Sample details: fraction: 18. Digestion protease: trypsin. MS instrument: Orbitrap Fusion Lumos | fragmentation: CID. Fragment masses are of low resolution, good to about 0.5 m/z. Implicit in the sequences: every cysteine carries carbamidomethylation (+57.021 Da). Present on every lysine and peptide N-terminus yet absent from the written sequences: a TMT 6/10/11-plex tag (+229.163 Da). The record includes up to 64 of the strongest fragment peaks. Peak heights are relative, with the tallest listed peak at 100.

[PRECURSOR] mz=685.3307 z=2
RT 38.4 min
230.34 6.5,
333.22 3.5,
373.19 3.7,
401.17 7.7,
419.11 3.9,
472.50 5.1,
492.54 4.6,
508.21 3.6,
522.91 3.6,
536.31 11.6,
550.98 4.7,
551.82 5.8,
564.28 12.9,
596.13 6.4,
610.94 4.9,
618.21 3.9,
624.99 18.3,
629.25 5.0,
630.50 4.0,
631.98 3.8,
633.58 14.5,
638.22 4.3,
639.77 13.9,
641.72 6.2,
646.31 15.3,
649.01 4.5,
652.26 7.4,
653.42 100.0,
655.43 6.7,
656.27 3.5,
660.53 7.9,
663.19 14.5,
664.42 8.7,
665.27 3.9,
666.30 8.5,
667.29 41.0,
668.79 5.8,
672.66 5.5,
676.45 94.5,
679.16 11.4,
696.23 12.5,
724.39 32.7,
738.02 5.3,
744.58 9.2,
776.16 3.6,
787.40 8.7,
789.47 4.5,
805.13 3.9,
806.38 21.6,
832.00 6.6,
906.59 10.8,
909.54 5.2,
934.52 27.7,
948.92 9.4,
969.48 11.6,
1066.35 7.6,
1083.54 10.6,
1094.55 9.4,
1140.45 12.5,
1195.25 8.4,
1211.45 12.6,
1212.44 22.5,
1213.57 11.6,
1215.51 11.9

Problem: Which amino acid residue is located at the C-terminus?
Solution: R (arginine).

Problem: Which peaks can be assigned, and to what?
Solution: y5 at 646.31, y6 at 806.38, y7 at 969.48, y8 at 1083.54, b2 at 401.17, b3 at 564.28, b4 at 724.39, b6 at 934.52, b7 at 1094.55, y5-NH3 at 629.25, y6-NH3 at 789.47, a2 at 373.19, a3 at 536.31, precursor-H2O 2+ at 676.45

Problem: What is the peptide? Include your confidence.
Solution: GNYCPICTR
Estimated confidence: near certain

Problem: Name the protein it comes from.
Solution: Histone-lysine N-methyltransferase 2B (KMT2B, Q9UMN6), residues 1335 to 1343.

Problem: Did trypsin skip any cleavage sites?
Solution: No, none.